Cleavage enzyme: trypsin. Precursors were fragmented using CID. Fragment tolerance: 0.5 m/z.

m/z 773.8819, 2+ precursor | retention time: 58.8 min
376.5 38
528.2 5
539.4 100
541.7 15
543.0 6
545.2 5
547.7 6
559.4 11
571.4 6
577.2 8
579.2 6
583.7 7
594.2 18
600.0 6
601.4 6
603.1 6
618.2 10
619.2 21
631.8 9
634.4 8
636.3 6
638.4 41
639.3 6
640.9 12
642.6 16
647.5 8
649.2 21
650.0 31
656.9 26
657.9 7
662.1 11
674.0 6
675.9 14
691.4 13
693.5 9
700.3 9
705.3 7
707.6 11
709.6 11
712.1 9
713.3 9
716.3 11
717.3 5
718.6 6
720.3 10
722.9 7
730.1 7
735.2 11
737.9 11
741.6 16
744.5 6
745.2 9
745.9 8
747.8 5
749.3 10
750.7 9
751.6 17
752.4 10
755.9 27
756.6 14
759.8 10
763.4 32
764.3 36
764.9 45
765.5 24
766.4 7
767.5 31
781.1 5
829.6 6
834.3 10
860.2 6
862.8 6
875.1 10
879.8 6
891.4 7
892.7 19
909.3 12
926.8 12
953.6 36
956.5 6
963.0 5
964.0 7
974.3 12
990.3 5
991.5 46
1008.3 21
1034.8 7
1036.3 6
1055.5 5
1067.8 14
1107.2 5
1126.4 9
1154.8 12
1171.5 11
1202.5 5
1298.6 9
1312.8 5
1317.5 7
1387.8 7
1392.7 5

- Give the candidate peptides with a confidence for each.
  * SFMNNWEVYK(tmt)	0.99

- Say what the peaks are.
  y1 376.5, y2 539.4, b5-NH3 577.2, b5 594.2, y3 638.4, y3+i 639.3, y8^2 656.9, a6 752.4, parent-H2O^2 764.9, y4 767.5, b7-H2O 891.4, b7 909.3, y5 953.6, b8 1008.3, b9 1171.5

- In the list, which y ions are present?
  y1, y2, y3, y4, y5 and y8.

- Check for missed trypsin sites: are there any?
  Zero missed sites.

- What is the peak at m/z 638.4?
  m/z 638.4 is labelled y3, which refers to the last 3 residues (VYK), charge 1+.